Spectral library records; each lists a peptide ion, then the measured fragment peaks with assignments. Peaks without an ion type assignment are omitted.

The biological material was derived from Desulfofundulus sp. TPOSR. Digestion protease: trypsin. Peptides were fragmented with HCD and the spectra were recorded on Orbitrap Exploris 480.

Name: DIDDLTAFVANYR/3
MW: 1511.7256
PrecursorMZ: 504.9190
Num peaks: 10
120.081 69 Imm-F
201.124 74 a2+
229.119 14 b2+
344.150 10 b3+
452.227 17 y3+
459.174 12 b4+
523.264 100 y4+
622.329 52 y5+
769.402 32 y6+
840.444 28 y7+
Confidence: near certain, 99%

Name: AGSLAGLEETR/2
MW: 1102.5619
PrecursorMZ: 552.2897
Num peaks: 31
101.072 2 a2+
129.067 7 b2+
145.061 2 internal-GS
157.134 4 internal-LA-CO
158.094 5 y1-NH3+
173.129 12 internal-SL-CO
175.120 14 y1+
185.130 3 internal-LA
188.104 2 a3+
198.088 9 b3-H2O+
201.124 8 internal-SL
216.098 22 b3+
242.151 2 internal-LAG
276.168 12 y2+
301.187 11 a4+
311.173 11 b4-H2O+
329.184 6 b4+
372.227 3 a5+
382.210 6 b5-H2O+
400.221 3 b5+
405.212 6 y3+
479.256 3 y9-H2O++
508.257 3 y10-NH3++
534.253 16 y4+
543.772 3 parent-NH3++
647.338 13 y5+
704.360 100 y6+
757.394 2 y7-H2O+
775.397 86 y7+
888.483 9 y8+
975.521 3 y9+
Confidence: near certain, 99%

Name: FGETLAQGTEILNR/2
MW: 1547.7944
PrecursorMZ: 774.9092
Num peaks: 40
101.071 7 Imm-Q
102.056 7 Imm-E
112.087 3 Imm-R-NH3
120.081 30 Imm-F
175.120 20 y1+
177.103 4 a2+
187.072 5 internal-GE
187.145 6 internal-TL-CO
200.104 3 internal-AQ
205.099 16 b2+
215.140 8 internal-TL
243.135 4 internal-EI
270.109 7 internal-GET-H2O
288.121 10 internal-GET
289.163 7 y2+
334.140 18 b3+
402.248 8 y3+
417.178 17 b4-H2O+
435.190 16 b4+
515.333 12 y4+
520.279 12 a5+
530.265 8 b5-H2O+
548.273 8 b5+
591.320 4 a6+
601.295 9 b6-H2O+
619.311 5 b6+
644.375 9 y5+
729.356 4 b7-H2O+
745.424 14 y6+
765.906 6 parent-H2O++
766.405 8 parent-H2O++ M+1
802.446 83 y7+
912.501 4 y8-H2O+
913.472 15 y8-NH3+
930.504 66 y8+
983.526 5 y9-H2O+
984.510 11 y9-NH3+
1001.541 100 y9+
1114.621 29 y10+
1401.726 4 y13+
Confidence: near certain, 99%

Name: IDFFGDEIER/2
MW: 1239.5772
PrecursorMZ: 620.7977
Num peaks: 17
102.055 4 Imm-E
120.081 69 Imm-F
175.120 13 y1+
201.124 16 a2+
229.119 34 b2+
235.109 9 internal-DF-CO
263.102 3 internal-DF
304.164 4 y2+
331.164 4 y5++
376.189 13 b3+
417.251 7 y3+
546.291 17 y4+
661.317 11 y5+
718.338 100 y6+
865.410 64 y7+
1012.479 56 y8+
1127.506 41 y9+
Confidence: near certain, 99%

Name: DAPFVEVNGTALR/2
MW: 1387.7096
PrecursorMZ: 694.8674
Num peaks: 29
102.055 5 Imm-E
120.081 11 Imm-F
159.078 8 a2+
175.120 12 y1+
187.072 6 b2+
284.126 13 b3+
288.205 3 y2+
344.198 17 internal-PFV
359.240 5 y3+
403.199 6 a4+
431.193 11 b4+
473.240 16 internal-PFVE
502.266 3 a5+
517.310 14 y5+
530.265 5 b5+
572.308 5 internal-PFVEV
593.316 5 y11-NH3++
601.832 47 y11++
614.334 4 y6-NH3+
631.356 34 y6+
659.309 3 b6+
730.424 44 y7+
841.452 4 y8-H2O+
842.444 4 y8-NH3+
859.468 100 y8+
958.535 72 y9+
1088.578 3 y10-NH3+
1105.607 33 y10+
1202.660 12 y11+
Confidence: near certain, 99%